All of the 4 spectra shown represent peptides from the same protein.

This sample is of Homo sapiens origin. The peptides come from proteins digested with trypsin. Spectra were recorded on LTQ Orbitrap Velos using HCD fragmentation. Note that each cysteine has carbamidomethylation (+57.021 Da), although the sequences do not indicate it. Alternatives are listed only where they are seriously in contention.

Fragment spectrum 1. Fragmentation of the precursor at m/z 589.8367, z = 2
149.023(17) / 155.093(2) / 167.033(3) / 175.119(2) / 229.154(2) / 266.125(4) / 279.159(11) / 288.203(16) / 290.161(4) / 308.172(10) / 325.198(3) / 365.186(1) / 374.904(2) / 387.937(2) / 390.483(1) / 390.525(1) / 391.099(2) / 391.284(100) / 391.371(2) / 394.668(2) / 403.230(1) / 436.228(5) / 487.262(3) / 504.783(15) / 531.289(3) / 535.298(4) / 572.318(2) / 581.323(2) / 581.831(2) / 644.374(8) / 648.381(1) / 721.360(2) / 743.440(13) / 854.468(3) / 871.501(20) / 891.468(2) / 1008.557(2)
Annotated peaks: 175.12 [y1]; 288.20 [y2]; 403.23 [y3]; 531.29 [y4]; 644.37 [y5]; 743.44 [y6]; 871.50 [y7]; 1008.56 [y8]; 504.78 [y8 2+]; 308.17 [b3]; 436.23 [b4]; 535.30 [b5]; 648.38 [b6]; 891.47 [b8]; 854.47 [y7-NH3]; 290.16 [b3-H2O]; 581.32 [p-NH3 2+]; 266.13 [int. HQ]
Best match: GLHQVLQDLR
Estimated confidence: 0.99
Could also be: none

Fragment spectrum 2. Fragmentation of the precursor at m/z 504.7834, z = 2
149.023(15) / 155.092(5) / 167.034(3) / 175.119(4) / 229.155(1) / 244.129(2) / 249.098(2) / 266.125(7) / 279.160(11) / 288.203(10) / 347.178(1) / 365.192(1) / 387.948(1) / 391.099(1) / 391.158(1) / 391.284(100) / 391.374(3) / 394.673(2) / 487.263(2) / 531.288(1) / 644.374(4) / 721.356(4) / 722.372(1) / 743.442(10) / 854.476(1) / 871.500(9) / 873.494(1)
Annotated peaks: 175.12 [y1]; 288.20 [y2]; 531.29 [y4]; 644.37 [y5]; 743.44 [y6]; 871.50 [y7]; 266.13 [b2]; 365.19 [b3]; 721.36 [b6]; 854.48 [y7-NH3]; 249.10 [b2-NH3]
Best match: HQVLQDLR
Estimated confidence: 0.99
Could also be: none

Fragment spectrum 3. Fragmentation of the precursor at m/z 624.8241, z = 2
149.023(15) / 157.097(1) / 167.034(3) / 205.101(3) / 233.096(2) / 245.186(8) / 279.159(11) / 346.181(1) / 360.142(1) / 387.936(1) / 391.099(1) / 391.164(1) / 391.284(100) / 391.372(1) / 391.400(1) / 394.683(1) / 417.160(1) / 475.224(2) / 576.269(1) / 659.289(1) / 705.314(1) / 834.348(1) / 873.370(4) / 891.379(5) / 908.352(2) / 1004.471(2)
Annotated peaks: 245.19 [y2]; 233.10 [b2]; 346.18 [b3]; 475.22 [b4]; 576.27 [b5]; 705.31 [b6]; 834.35 [b7]; 891.38 [b8]; 1004.47 [b9]; 873.37 [b8-H2O]; 205.10 [a2]
Best match: TMLETEEGILL
Estimated confidence: 0.99
Could also be: none

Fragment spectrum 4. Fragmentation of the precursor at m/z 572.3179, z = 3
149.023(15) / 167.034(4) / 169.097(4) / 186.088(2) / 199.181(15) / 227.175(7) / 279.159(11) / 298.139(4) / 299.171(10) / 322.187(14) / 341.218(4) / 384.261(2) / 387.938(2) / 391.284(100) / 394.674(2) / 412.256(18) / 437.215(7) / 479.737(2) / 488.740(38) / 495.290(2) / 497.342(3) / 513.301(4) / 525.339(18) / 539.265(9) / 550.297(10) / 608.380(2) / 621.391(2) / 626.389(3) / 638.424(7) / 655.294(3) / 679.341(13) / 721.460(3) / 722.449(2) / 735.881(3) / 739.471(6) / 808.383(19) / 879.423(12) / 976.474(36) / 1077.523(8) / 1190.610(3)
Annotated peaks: 322.19 [y2]; 437.22 [y3]; 550.30 [y4]; 679.34 [y5]; 808.38 [y6]; 879.42 [y7]; 976.47 [y8]; 488.74 [y8 2+]; 1077.52 [y9]; 539.27 [y9 2+]; 1190.61 [y10]; 227.18 [b2]; 341.22 [b3]; 412.26 [b4]; 525.34 [b5]; 638.42 [b6]; 739.47 [b7]; 479.74 [y8-H2O 2+]; 735.88 [y13-H2O 2+]; 621.39 [b6-NH3]; 721.46 [b7-H2O]; 722.45 [b7-NH3]; 199.18 [a2]; 384.26 [a4]; 497.34 [a5]; 169.10 [int. PA]; 186.09 [int. NA]; 298.14 [int. PAE]; 299.17 [int. INA]; 655.29 [int. PAEELD]
Best match: LINALITPAEELDFR
Estimated confidence: 0.99
Could also be: none

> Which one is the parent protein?
Protein diaphanous homolog 1 (DIAPH1, O60610).

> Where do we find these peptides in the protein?
TMLETEEGILL (233-243), LINALITPAEELDFR (317-331), GLHQVLQDLR (342-351), HQVLQDLR (344-351).

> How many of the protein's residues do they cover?
Of 1272 residues, they cover 36 (3%).